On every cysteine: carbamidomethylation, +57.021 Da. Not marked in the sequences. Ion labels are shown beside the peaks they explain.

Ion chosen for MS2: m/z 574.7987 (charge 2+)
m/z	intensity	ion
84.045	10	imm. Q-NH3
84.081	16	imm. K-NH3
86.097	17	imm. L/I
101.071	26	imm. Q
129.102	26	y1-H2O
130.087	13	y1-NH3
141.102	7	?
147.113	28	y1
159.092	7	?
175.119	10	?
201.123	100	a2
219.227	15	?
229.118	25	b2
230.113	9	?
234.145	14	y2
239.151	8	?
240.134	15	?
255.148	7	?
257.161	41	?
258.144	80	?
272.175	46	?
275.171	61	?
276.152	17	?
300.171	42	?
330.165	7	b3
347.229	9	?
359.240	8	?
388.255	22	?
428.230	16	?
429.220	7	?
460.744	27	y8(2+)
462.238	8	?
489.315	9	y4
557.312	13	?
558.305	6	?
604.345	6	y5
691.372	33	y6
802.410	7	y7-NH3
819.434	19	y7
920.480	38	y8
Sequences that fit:
- DITQSDRVSK: very high
Modifications: none
Mass error: -0.4 ppm
Bonds covered: 7 of 9
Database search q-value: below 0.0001
Precursor neutral mass: 1147.583 Da
Order not shown by the fragments: D1-I2, R7-V8

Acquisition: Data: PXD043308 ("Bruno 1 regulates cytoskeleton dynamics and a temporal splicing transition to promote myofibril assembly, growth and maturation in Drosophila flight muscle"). Taxon: Drosophila melanogaster. Sample conditions: material: flight muscle. Proteolytic enzyme: trypsin. Peptides were fragmented with HCD and the spectra were recorded on Q Exactive HF.